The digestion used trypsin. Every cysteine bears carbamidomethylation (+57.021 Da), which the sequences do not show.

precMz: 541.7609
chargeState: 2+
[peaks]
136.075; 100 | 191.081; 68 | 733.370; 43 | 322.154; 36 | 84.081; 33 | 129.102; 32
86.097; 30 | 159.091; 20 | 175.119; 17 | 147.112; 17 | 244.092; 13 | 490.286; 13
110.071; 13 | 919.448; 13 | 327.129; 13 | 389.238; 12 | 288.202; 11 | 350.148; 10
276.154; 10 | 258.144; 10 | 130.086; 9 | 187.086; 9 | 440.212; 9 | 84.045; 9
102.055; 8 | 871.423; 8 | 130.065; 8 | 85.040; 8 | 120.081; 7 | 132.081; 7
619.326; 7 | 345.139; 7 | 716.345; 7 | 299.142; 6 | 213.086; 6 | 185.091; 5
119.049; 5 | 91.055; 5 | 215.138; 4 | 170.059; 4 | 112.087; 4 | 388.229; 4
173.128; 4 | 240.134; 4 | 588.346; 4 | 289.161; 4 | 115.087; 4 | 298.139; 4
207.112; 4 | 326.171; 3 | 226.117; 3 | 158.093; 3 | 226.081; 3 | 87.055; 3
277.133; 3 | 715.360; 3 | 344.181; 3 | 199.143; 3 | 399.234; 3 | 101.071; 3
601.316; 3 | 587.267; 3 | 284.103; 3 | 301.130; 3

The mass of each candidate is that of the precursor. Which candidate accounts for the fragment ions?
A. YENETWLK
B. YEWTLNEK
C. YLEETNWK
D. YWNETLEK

It is D, YWNETLEK.

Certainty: secure
What each peak is:
m/z 84.045: imm E-H2O
m/z 84.081: imm K-NH3
m/z 86.097: imm L/I
m/z 87.055: imm N
m/z 102.055: imm E
m/z 129.102: y1-H2O+
m/z 130.086: y1-NH3+
m/z 136.075: imm Y
m/z 147.112: y1+
m/z 159.091: imm W
m/z 215.138: internal TL
m/z 226.081: internal NE-H2O
m/z 244.092: internal NE
m/z 258.144: y2-H2O+
m/z 276.154: y2+
m/z 301.130: internal WN
m/z 322.154: a2+
m/z 326.171: internal ETL-H2O
m/z 327.129: internal NET-H2O
m/z 344.181: internal ETL
m/z 345.139: internal NET
m/z 350.148: b2+
m/z 389.238: y3+
m/z 490.286: y4+
m/z 601.316: y5-H2O+
m/z 619.326: y5+
m/z 715.360: y6-H2O+
m/z 716.345: y6-NH3+
m/z 733.370: y6+
m/z 919.448: y7+